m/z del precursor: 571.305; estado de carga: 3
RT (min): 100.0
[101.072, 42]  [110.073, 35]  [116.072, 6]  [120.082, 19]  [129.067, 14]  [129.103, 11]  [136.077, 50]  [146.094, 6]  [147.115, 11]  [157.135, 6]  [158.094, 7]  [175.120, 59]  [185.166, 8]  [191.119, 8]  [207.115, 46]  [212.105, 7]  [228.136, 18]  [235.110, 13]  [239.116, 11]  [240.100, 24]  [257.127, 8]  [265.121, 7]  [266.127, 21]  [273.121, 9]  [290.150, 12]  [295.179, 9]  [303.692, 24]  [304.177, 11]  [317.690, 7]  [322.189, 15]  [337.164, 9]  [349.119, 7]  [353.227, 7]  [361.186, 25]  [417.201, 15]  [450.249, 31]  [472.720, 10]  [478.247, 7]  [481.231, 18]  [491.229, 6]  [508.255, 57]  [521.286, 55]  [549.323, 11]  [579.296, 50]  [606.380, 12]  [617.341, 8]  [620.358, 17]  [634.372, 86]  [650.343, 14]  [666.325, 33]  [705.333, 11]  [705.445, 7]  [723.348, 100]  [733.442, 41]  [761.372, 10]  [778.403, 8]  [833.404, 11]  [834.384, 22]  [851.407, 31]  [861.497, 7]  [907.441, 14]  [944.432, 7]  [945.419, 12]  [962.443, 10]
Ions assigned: 175.12 y1; 290.15 y2; 361.19 y3; 508.26 y4; 579.30 y5; 666.33 y6; 723.35 y7; 851.41 y8; 322.19 b3; 450.25 b4; 521.29 b5; 634.37 b6; 317.69 b6++; 733.44 b7; 861.50 b8; 158.09 y1-NH3; 273.12 y2-NH3; 491.23 y4-NH3; 705.33 y7-H2O; 833.40 y8-H2O; 834.38 y8-NH3; 417.20 y8-H2O++; 962.44 y9-NH3; 481.23 y9-H2O++; 304.18 b3-H2O; 617.34 b6-NH3; 157.14 a2; 606.38 a6; 705.45 a7; 228.14 internal-VQ; 257.13 internal-QQ; 266.13 internal-HQ; 337.16 internal-HQA; 101.07 imm Q; 110.07 imm H; 120.08 imm F
Suggested sequence: AIHQALVQQGSAFADR (confidence 99%)
Explained intensity: 71%; From protein: Cytochrome P450 1B1 (CYP1B1, Q16678); Location: 102-117; Taxon: Homo sapiens; Observed mass: 1710.893 Da; Order not fixed by the main ion series: A1-H3

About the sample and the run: Sample from Homo sapiens. Sample conditions: material: cell line. Peptides were generated by digestion with trypsin. Fragmentation | HCD.